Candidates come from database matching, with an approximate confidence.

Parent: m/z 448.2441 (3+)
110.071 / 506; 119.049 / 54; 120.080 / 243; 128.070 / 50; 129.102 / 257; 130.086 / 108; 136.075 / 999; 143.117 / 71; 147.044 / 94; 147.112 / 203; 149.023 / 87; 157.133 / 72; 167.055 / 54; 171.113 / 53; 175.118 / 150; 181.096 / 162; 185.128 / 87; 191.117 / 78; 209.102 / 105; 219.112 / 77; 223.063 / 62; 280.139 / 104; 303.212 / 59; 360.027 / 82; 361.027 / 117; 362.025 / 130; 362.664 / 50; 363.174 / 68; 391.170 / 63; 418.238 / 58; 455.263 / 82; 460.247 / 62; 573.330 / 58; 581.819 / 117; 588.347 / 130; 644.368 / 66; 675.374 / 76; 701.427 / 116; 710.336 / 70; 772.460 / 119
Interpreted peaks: 136.075 (immonium Y), 110.071 (immonium H), 129.102 (y1-H2O), 147.112 (y1), 588.347 (y5), 772.460 (y7), 581.819 (y11-NH3^2), 701.427 (y6), 130.086 (y1-NH3), 209.102 (internal AH), 280.139 (internal AAH), 185.128 (internal AL), 455.263 (y8^2), 157.133 (internal AL-CO), 143.117 (internal LG-CO), 303.212 (y2), 418.238 (y3), 171.113 (internal LG)
Ranked matches: {"YQAAHALGIDRK": "secure, 99%"}
Modified residues: none; Calculated monoisotopic mass: 1341.7153 Da; Explained intensity: 62%; From protein: Transcriptional regulatory protein ZraR (zraR, A0A0K2GHG5); Residues: 433-444; Precursor neutral mass: 1341.710 Da; Order not fixed by the main ion series: Y1-A4, G8-I9

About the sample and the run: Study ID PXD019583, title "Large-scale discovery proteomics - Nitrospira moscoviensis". Sample species: Nitrospira moscoviensis. Experimental condition: run type: fraction series; strain: M-1; genome: NZ_CP011801.1; material: cells; medium: NOB mineral salts medium with nitrite; setting: membrane bioreactor, steady state; extract: soluble protein fraction, high pH reversed-phase fractionated; fraction: high pH fraction 3. Proteolytic enzyme: trypsin. What were the spectra measured on? Q Exactive.